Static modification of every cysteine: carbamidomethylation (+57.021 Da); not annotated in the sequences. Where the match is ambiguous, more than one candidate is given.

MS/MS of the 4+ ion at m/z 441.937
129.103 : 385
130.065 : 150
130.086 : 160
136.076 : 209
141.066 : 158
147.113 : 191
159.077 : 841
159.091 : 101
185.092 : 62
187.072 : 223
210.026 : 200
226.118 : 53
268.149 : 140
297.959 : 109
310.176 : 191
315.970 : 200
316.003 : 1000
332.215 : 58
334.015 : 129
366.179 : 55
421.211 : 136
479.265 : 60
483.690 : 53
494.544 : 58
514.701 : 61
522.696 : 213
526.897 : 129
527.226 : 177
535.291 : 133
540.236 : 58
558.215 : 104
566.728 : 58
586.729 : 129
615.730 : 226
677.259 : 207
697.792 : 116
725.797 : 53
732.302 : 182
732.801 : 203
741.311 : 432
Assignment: DAPSWEIMFDPQYK + a calcium ion in place of two protons (+37.947 Da) (site open)
Certainty: very likely
Measured neutral mass: 1763.719 Da
Labelled peaks:
* 147.113 = y1
* 310.176 = y2
* 535.291 = y4
* 268.149 = y4++
* 483.690 = y7++
* 540.236 = y8++
* 697.792 = y10++
* 741.311 = y11++
* 187.072 = b2
* 129.103 = y1-H2O
* 130.086 = y1-NH3
* 421.211 = y3-NH3
* 732.302 = y11-H2O++
* 732.801 = y11-NH3++
* 159.077 = a2
* 185.092 = internal PS
* 226.118 = internal PQ
* 136.076 = Y immonium
* 159.091 = W immonium

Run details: The digesting enzyme was trypsin. Source instrument: Q Exactive.